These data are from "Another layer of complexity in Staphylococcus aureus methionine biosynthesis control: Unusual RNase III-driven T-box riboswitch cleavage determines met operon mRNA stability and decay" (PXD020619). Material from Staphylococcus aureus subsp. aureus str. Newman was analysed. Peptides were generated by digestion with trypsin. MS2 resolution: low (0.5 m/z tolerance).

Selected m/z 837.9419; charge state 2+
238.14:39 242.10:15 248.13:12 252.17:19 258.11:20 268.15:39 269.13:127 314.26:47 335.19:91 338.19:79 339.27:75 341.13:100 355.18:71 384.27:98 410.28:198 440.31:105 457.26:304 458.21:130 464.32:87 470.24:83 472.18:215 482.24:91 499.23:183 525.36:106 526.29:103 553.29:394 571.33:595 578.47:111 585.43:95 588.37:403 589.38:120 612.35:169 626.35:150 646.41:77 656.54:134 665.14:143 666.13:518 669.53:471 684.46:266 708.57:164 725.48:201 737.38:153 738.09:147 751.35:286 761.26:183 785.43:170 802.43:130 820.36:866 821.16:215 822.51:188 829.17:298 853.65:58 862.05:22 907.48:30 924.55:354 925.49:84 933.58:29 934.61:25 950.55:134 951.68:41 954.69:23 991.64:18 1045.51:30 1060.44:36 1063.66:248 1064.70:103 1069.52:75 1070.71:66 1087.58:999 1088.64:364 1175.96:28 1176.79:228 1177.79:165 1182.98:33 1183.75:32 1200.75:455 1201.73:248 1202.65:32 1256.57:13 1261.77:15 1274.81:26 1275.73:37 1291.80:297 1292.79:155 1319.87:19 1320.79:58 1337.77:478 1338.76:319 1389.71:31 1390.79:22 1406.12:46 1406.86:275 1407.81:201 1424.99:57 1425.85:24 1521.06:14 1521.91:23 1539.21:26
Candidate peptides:
  SNK(+8.01)HIYAQIIDDNK(+8.01) (99%)
Modifications: a heavy SILAC label on K3 and a heavy SILAC label on K14 | Molecular formula: C60[13C]12H115N17[15N]4O24 | Calculated mass: 1673.8708 Da | Backbone bonds with an ion: 11 of 13 | Precursor neutral mass: 1673.869 Da | Stretches of unproven order: S1-N2, N13-K14
Fragment ions:
mz,ion
1087.58,y9+
571.33,b5-NH3+
1337.77,y11+
669.53,y11++
1200.75,y10+
588.37,b5+
1088.64,y9+ iso1
924.55,y8+
1338.76,y11+ iso1
457.26,b4-H2O+
829.17,p-H2O++
1291.80,b11+
751.35,b6+
1406.86,b12+
1201.73,y10+ iso1
1063.66,b9+
1176.79,b10+
725.48,y6+
1407.81,b12+ iso1
822.51,b7+
499.23,y4+
612.35,y5+
1177.79,b10+ iso1
1292.79,b11+ iso1
737.38,y12++
950.55,b8+
269.13,y2+
589.38,b5+ iso1
1064.70,b9+ iso1
384.27,y3+
482.24,y4-NH3+
925.49,y8+ iso1
338.19,b3+
646.41,b11++
1069.52,y9-H2O+
853.65,y7+
1320.79,y11-NH3+
951.68,b8+ iso1
1389.71,b12-NH3+
1045.51,b9-H2O+
907.48,y8-NH3+
933.58,b8-NH3+
1274.81,b11-NH3+
1390.79,b12-NH3+ iso1
252.17,y2-NH3+